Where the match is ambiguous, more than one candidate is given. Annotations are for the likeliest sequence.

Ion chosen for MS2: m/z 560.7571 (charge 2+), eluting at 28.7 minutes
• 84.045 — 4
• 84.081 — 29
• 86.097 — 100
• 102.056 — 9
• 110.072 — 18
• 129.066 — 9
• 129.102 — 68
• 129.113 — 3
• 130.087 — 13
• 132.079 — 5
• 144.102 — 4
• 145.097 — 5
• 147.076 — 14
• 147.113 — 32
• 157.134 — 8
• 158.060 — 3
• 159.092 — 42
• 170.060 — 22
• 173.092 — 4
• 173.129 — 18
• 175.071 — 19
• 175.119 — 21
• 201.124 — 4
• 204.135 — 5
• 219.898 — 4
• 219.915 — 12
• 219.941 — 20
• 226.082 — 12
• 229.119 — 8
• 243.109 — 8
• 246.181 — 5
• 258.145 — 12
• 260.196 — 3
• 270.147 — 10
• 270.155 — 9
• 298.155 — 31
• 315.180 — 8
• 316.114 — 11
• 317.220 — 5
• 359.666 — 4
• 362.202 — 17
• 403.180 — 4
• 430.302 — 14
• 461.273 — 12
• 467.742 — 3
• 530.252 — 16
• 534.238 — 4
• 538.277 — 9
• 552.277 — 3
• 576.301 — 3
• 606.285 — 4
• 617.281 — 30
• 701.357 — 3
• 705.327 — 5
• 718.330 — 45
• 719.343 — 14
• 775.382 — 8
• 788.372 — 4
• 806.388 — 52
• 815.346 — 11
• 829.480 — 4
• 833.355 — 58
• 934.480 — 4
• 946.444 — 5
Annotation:
- 175.119: y(1) +R
- 530.252: y(4) +SMH
- 617.281: y(5) +S
- 718.330: y(6) +T
- 359.666: y(6)(2+)
- 833.355: y(7) +D
- 946.444: y(8) +I
- 175.071: b(2) +SS
- 403.180: b(4) +ID
- 815.346: y(7)-18
- 270.147: b(3)-18
- 147.076: a(2)
- 86.097: imm L/I
- 110.072: imm H
- 129.113: imm R
Rank 1: SSIDTSSMHR
Estimated probability: 99%
Mods: none | Calculated monoisotopic mass: 1119.4979 Da | Explained intensity: 37% | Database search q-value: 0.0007 | Species: Drosophila melanogaster | Precursor neutral mass: 1119.500 Da
Probable co-eluting peptide: WKTEDVSQK [z=2] - y(1) 147.113, b(2) 315.180, y(3) 362.202, y(4) 461.273, y(5) 576.301, y(7) 806.388, y(8) 934.480

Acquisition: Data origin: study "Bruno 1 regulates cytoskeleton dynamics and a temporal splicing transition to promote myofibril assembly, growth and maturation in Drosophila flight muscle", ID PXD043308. The specimen is from Drosophila melanogaster. Sample details: material: flight muscle. Proteins were cut into peptides with trypsin. These are HCD spectra acquired on Q Exactive HF.